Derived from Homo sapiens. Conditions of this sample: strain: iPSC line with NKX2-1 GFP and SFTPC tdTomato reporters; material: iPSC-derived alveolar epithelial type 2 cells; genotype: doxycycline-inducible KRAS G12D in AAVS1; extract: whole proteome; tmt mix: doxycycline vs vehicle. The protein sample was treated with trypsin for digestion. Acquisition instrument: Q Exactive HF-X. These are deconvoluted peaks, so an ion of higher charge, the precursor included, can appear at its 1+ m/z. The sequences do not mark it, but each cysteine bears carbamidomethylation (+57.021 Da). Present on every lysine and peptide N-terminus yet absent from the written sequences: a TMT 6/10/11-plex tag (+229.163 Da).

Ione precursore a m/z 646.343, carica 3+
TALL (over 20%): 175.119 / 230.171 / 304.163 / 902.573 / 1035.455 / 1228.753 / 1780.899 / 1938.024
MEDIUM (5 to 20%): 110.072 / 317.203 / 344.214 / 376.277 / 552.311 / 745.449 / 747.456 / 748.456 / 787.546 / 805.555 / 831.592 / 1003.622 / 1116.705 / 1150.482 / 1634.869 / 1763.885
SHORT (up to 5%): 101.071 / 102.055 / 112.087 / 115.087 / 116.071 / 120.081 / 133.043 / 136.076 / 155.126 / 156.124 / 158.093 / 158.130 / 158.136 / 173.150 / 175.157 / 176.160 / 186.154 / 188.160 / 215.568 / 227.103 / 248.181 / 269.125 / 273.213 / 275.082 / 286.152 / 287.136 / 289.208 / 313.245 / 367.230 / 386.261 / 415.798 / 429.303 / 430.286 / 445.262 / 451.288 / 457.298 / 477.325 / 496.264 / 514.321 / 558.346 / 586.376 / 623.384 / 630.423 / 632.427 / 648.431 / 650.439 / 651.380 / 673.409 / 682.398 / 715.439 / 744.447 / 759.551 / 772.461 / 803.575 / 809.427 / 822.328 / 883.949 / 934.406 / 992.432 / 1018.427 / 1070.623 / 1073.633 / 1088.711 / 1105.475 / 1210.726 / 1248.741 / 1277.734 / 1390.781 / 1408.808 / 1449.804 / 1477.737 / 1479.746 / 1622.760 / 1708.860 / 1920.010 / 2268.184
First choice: SIKDTICNQDER [confident]
PTMs: only the fixed ones; Theoretical neutral mass: 1936.0090 Da; Intensity explained: 53%; Cleavages seen: 9 of 11; Taxon: Homo sapiens; Observed mass: 1936.007 Da; Residues the ladder does not order: C7-N8, Q9-D10
Fragment assignments: b4 at 902.573, y2 at 304.163, whole tag at 230.171, y8 at 1035.455, y1 at 175.119, b5 at 1003.622, b6 at 1116.705, b1 at 317.203, y9 at 1150.482, b3 at 787.546, y1-NH3 at 158.093, imm(R-NH3) at 112.087, b8 at 1390.781, y2-NH3 at 287.136, a6 at 1088.711, y2-H2O at 286.152, a3 at 759.551, imm(C(cam)) at 133.043, imm(E) at 102.055, b2 at 430.286, a1 at 289.208, imm(Q) at 101.071, y8-NH3 at 1018.427, internal CN at 275.082, y7 at 934.406, internal IKD at 586.376